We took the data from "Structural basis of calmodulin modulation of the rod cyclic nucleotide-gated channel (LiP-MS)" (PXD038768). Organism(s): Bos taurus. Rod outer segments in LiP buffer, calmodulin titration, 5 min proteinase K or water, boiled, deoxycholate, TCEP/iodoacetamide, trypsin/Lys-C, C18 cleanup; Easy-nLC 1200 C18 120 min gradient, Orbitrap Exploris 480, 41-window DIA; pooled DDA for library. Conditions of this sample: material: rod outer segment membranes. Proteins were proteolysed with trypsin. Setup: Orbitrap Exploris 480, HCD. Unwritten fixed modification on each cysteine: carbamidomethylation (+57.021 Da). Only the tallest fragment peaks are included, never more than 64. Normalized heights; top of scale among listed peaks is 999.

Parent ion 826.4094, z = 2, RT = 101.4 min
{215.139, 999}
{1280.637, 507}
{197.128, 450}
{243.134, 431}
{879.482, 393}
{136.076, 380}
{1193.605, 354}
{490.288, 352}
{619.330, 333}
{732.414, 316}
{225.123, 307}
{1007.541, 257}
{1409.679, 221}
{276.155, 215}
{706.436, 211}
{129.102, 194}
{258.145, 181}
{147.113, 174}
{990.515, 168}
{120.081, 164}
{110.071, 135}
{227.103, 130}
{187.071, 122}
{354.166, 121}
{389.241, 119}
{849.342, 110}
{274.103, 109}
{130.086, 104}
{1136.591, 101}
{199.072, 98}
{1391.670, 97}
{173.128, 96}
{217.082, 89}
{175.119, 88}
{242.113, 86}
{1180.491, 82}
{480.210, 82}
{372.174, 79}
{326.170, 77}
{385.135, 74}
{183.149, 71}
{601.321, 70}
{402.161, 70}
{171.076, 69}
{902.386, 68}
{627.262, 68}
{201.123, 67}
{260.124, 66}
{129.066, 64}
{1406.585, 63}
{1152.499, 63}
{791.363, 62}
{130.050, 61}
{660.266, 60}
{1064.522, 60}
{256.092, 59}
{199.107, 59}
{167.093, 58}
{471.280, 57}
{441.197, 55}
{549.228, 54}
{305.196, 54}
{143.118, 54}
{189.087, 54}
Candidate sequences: {"ELESGEQFLETIEK": "99%"}
Chemical formula: C72H114N16O28 | Calculated monoisotopic mass: 1650.7988 Da | Error: +3.3 ppm | Explained intensity: 70% | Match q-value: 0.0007 | Organism: Bos taurus | Neutral mass: 1650.804 Da
Fragment annotation: imm(F) = 120.081; y1-H2O = 129.102; y1-NH3 = 130.086; y1 = 147.113; internal GE = 187.071; internal ES-CO = 189.087; internal ES-H2O = 199.072; a2 = 215.139; internal ES = 217.082; b2-H2O = 225.123; b2 = 243.134; internal ESG-H2O = 256.092; y2-H2O = 258.145; internal ESG = 274.103; y2 = 276.155; b3-H2O = 354.166; b3 = 372.174; y3 = 389.241; internal SGEQ = 402.161; b4-H2O = 441.197; y4 = 490.288; y5-H2O = 601.321; y5 = 619.330; b6-H2O = 627.262; y6 = 732.414; y7 = 879.482; b8-H2O = 902.386; y8-NH3 = 990.515; y8 = 1007.541; y9 = 1136.591; y10 = 1193.605; y11 = 1280.637; y12-H2O = 1391.670; y12 = 1409.679